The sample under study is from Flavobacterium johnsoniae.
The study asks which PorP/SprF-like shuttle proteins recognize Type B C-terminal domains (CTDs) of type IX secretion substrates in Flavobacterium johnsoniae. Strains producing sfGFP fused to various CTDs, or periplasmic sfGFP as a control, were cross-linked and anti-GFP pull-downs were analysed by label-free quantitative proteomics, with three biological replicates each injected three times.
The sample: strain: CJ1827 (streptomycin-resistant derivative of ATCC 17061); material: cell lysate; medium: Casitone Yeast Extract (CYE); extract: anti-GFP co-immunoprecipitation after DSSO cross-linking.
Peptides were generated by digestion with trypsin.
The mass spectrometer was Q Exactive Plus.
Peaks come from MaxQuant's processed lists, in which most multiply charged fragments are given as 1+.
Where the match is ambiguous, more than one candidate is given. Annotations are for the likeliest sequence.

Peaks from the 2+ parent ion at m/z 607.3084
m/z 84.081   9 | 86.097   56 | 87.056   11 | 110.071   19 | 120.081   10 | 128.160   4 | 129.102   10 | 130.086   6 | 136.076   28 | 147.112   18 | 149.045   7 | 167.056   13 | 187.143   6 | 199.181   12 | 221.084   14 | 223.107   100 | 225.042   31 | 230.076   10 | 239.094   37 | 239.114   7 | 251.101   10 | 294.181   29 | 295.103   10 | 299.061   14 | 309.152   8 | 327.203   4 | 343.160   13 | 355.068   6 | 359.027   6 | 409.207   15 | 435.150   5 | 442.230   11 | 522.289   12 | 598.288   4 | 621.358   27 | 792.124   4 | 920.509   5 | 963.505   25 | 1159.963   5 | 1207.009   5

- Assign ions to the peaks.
  147.112 is y1 +K, 294.181 is y2 +F, 409.207 is y3 +D, 522.289 is y4 +I, 621.358 is y5 +V, 963.505 is y8 +DNI, 251.101 is b2 +SY, 129.102 is y1-H2O, 130.086 is y1-NH3, 223.107 is a2, 230.076 is internal DN, 327.203 is internal NIV, 343.160 is internal DNI, 442.230 is internal DNIV, 84.081 is immonium K-NH3, 86.097 is immonium L/I, 87.056 is immonium N, 120.081 is immonium F, 136.076 is immonium Y

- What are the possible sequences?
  {"SYDNIVIDFK": "99%"}